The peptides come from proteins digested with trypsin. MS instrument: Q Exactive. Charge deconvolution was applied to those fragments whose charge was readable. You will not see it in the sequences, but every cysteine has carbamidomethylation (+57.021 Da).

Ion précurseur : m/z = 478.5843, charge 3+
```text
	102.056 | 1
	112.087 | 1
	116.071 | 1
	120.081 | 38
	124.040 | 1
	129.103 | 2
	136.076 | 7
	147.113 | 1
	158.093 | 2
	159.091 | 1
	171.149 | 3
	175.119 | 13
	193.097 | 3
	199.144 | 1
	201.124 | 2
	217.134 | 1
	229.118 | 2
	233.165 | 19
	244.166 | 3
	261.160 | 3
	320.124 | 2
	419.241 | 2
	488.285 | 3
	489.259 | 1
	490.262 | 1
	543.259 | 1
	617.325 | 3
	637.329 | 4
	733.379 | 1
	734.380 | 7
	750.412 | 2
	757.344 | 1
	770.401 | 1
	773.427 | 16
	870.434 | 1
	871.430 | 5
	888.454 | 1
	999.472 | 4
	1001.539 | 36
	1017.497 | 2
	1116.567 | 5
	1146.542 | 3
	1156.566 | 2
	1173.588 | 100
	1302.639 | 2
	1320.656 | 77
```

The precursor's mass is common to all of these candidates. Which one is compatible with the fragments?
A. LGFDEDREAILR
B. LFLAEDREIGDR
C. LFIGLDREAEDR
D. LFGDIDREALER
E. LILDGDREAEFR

Result: D, LFGDIDREALER.

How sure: almost certain
Fragment assignments: y10 (1173.588), y11 (1320.656), immonium F (120.081), y8 (1001.539), a2 (233.165), y6 (773.427), y1 (175.119), y7-NH3 (871.430), y9 (1116.567), y5 (617.325), b2 (261.160), y4 (488.285), b9 (1017.497), y1-NH3 (158.093), internal-DI-CO (201.124), y10-NH3 (1156.566), y11-H2O (1302.639), internal-FGD (320.124), internal-DI (229.118), immonium R-NH3 (112.087), y7 (888.454), immonium E (102.056)